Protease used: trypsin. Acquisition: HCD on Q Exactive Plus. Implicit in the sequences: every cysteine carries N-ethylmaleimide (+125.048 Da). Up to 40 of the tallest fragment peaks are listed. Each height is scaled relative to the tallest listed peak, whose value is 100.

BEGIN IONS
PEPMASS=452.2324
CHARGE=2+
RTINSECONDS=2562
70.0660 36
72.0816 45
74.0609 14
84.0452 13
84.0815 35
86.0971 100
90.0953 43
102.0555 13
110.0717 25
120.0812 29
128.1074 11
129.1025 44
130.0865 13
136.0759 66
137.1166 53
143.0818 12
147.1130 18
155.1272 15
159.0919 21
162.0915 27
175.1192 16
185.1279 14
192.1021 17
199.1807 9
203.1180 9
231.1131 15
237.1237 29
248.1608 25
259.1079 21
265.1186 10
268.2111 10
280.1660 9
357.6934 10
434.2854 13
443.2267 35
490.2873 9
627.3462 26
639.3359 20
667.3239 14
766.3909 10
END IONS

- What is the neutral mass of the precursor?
  Neutral mass: 902.450 Da; formula: (m/z − 1.00728) × 2.

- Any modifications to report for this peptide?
  Yes, it has acetylation on the N-terminus.

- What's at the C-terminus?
  Lysine, symbol K.

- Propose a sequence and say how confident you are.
  1. (+42.01)-FSHLETK | 0.85
2. none of these | 0.15

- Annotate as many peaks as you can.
  86.0971 = immonium L/I, 129.1025 = y1-H2O, 84.0815 = immonium K-NH3, 443.2267 = parent-H2O(2+), 120.0812 = immonium F, 162.0915 = a1, 627.3462 = y5, 248.1608 = y2, 110.0717 = immonium H, 259.1079 = b2-H2O, 147.1130 = y1, 74.0609 = immonium T, 130.0865 = y1-NH3, 84.0452 = immonium E-H2O, 102.0555 = immonium E, 357.6934 = y6(2+), 490.2873 = y4

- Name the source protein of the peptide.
  Putative cytoplasmic aminopeptidase (grsm, Q9NHV8), residues 60 to 66.

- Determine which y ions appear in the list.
  y1, y2, y4, y5 and y6.

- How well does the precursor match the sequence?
  Taking 452.2322 as the calculated m/z, the error equals +0.5 ppm.